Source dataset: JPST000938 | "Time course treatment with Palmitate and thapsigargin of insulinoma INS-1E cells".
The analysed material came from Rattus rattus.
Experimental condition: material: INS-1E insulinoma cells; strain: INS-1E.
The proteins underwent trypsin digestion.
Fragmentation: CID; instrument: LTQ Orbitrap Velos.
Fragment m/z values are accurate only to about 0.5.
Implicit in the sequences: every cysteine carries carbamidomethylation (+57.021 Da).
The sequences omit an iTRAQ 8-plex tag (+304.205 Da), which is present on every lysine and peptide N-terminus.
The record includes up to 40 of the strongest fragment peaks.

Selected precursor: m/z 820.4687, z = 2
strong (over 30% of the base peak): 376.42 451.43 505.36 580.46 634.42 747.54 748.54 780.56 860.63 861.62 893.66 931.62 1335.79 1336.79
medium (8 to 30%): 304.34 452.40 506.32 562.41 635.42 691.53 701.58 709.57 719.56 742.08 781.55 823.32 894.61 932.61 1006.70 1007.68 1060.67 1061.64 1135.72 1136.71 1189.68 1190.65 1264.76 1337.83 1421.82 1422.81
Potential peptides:
  AEELLAEEK | 99%
Chemical formula: C58[13C]14H122N16[15N]2O24
Theoretical neutral mass: 1638.9290 Da
Explained intensity: 85%
Order not fixed by the main ion series: none
Peaks accounted for: y1 (451.43), y2 (580.46), y3 (709.57), y4 (780.56), y5 (893.66), y6 (1006.70), y7 (1135.72), y8 (1264.76), b1 (376.42), b2 (505.36), b3 (634.42), b4 (747.54), b5 (860.63), b6 (931.62), b7 (1060.67), b8 (1189.68), y2-H2O (562.41), y3-H2O (691.53), a4 (719.56), y1 iso1 (452.40), b2 iso1 (506.32), b3 iso1 (635.42), b4 iso1 (748.54), y4 iso1 (781.55), b5 iso1 (861.62), y5 iso1 (894.61), b6 iso1 (932.61), y6 iso1 (1007.68), b7 iso1 (1061.64), y7 iso1 (1136.71), b8 iso1 (1190.65)